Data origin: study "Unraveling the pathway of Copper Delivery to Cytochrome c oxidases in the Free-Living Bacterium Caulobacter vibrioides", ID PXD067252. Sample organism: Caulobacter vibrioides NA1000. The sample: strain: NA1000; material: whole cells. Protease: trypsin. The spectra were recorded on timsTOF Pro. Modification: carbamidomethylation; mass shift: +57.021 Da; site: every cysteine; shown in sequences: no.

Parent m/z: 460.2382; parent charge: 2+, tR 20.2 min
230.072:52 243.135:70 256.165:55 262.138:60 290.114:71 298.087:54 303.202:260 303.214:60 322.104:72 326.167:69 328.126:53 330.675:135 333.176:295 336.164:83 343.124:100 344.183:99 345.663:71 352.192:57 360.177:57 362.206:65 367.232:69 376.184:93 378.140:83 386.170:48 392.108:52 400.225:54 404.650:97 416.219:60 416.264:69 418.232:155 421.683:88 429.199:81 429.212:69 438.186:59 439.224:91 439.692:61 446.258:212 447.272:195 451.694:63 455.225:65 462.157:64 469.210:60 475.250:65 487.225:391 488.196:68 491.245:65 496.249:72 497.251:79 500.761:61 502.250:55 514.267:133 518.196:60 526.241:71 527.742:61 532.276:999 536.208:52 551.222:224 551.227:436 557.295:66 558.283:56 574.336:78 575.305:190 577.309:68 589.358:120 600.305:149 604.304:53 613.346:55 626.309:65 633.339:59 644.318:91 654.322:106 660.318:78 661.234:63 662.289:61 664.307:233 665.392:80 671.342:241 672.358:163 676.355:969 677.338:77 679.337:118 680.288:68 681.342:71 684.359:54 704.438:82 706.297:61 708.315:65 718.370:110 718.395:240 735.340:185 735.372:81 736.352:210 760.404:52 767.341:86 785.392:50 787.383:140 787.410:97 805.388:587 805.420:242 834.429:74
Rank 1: LAAIDGM(+15.99)GR
Confidence: 45%
Close rivals: IAAIDGM(+15.99)GR (prob. 45%)
Precursor neutral mass: 918.462 Da
Ions assigned (first sequence): 256.165 (b3), 487.225 (y5-64), 551.222 (y5), 600.305 (y6-64), 664.307 (y6), 671.342 (y7-64), 735.340 (y7)
Further peaks fit a co-eluting peptide: LETEIADK, charge 2, m/z 459.74; its peaks: 243.135 (b2), 262.138 (y2), 333.176 (y3), 344.183 (b3), 446.258 (y4), 575.305 (y5), 676.355 (y6)